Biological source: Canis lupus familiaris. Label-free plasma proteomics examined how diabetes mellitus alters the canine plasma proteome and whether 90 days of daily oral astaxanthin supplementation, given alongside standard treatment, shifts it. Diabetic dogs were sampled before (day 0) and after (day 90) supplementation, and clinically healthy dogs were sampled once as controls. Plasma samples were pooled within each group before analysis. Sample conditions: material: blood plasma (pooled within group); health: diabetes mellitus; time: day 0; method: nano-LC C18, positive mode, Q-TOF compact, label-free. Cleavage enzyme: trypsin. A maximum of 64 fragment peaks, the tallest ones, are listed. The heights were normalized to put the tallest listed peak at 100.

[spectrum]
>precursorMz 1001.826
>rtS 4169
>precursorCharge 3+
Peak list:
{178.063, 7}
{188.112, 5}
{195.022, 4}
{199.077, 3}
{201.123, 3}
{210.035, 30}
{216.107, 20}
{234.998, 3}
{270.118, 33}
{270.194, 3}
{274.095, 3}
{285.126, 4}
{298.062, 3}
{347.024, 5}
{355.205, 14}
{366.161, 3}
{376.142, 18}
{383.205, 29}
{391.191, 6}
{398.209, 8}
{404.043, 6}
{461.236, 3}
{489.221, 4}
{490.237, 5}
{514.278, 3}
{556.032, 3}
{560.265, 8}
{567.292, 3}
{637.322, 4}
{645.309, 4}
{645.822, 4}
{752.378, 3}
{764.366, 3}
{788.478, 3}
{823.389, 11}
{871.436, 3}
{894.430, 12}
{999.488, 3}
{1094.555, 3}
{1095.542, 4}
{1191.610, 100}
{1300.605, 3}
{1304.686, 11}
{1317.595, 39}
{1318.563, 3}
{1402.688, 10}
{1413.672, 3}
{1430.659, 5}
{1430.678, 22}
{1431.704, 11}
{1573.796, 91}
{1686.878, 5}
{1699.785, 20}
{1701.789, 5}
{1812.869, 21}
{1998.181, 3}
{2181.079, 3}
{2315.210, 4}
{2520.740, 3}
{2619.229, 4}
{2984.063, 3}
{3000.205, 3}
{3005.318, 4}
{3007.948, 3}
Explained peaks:
y3: 391.191
y5: 637.322
y7: 823.389
y8: 894.430
y10: 1094.555
y11: 1191.610
y12: 1304.686
y15: 1573.796
y16: 1686.878
y21: 2315.210
b2: 216.107
b3: 376.142
b4: 489.221
b5: 560.265
b11: 1317.595
b12: 1430.659
b13^2+: 764.366
b15: 1699.785
b16: 1812.869
b20: 2181.079
y13-17: 1402.688
b2-17: 199.077
b12-17: 1413.672
internal-SL: 201.123
internal-PGDLPS: 567.292
y10 iso1: 1095.542
Suggested sequence: SQC(cam)LAEVERDELPGDLPSLAADFVEDK
How sure: confident
Modified residues: carbamidomethylation on C3; Chemical formula: C128H203N33O48S; Calculated mass: 3002.4179 Da; Backbone bonds with an ion: 15 of 26; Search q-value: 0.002; From protein: Albumin (ALB, P49822); Residues: 311-337; Taxon: Canis lupus; Neutral mass: 3002.456 Da